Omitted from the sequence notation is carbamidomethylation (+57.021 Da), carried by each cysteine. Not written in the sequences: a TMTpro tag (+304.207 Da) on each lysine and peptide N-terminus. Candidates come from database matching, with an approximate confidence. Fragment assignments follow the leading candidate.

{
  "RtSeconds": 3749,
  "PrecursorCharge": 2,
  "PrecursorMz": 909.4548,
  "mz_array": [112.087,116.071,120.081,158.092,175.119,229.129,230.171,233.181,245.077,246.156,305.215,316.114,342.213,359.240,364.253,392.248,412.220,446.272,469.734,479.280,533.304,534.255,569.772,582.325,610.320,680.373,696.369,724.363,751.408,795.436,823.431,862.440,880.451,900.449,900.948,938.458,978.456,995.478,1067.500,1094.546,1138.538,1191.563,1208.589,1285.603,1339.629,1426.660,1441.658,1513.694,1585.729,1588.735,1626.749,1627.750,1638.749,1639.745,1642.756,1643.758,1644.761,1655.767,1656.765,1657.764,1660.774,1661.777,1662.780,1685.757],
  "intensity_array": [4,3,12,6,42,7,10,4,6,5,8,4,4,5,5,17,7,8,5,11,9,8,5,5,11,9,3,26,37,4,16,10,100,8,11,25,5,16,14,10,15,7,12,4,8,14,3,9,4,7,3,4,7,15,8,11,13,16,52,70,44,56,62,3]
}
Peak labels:
112.09  R-NH3 immonium
120.08  F immonium
158.09  y1-NH3
175.12  y1
229.13  y2-NH3
245.08  int DE
246.16  y2
305.22  tag ion
316.11  int DEA
342.21  y3-NH3
359.24  y3
364.25  a1
392.25  b1
446.27  y4
479.28  b2
533.30  y5
582.33  a3
610.32  b3
680.37  y6
696.37  a4
724.36  b4
751.41  y7
795.44  a5
823.43  b5
862.44  y8-H2O
880.45  y8
900.45  precursor-H2O²⁺
900.95  precursor-NH3²⁺
938.46  b6
978.46  y9-NH3
995.48  y9
1067.50  b7
1094.55  y10
1138.54  b8
1191.56  y11-NH3
1208.59  y11
1285.60  b9
1339.63  y12
1426.66  y13
1441.66  b11-H2O
1626.75  b13-NH3
1627.75  b13-NH3 M+1
Rank 1: SSMNVDEAFSSLAR
Probability: 0.99
Mods: only the fixed ones; Monoisotopic mass: 1816.8950 Da; Protein match: Ras-related protein Rab-13 (RAB13, P51153); Location: 154-167; Observed mass: 1816.895 Da

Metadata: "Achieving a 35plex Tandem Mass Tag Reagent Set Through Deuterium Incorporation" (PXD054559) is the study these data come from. Origin (species): Homo sapiens. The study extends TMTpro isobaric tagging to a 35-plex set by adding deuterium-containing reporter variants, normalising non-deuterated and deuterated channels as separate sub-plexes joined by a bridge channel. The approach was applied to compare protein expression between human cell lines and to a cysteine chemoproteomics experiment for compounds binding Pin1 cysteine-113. Recorded for this sample: material: cells. Proteolysis was carried out with trypsin. MS2 fragmentation method: HCD.